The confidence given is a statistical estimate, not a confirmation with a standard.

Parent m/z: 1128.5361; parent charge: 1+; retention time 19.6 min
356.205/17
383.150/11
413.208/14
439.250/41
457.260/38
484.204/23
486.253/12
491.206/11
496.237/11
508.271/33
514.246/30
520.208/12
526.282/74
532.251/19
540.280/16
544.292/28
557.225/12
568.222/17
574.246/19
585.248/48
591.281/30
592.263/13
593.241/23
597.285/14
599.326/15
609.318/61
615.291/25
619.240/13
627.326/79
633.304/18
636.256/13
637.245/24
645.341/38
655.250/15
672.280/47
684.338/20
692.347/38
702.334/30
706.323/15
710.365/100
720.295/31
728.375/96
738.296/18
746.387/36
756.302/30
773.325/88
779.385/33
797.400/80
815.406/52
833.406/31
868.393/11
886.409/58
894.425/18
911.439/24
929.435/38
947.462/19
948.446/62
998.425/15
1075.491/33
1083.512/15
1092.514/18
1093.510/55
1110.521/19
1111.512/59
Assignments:
* 383.150 = y3
* 484.204 = y4
* 585.248 = y5
* 672.280 = y6
* 773.325 = y7
* 886.409 = y8
* 457.260 = b4
* 544.292 = b5
* 645.341 = b6
* 746.387 = b7
* 833.406 = b8
* 947.462 = b9
* 568.222 = y5-NH3
* 655.250 = y6-NH3
* 756.302 = y7-NH3
* 868.393 = y8-H2O
* 526.282 = b5-H2O
* 627.326 = b6-H2O
* 728.375 = b7-H2O
* 815.406 = b8-H2O
* 929.435 = b9-H2O
* 1110.521 = prec-H2O
* 1111.512 = prec-NH3
What it could be:
  EIITSTTSNY, probability 99%
Modified residues: none; Elemental formula: C48H77N11O20; Theoretical neutral mass: 1127.5346 Da; Error: -5.1 ppm; Backbone bonds with an ion: 8 of 9; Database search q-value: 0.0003; Neutral mass: 1127.529 Da

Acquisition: The sample was taken from Homo sapiens. The peptides went into the measurement without being digested by a protease. Measurements were performed with Bruker Daltonics timsTOF series as the instrument.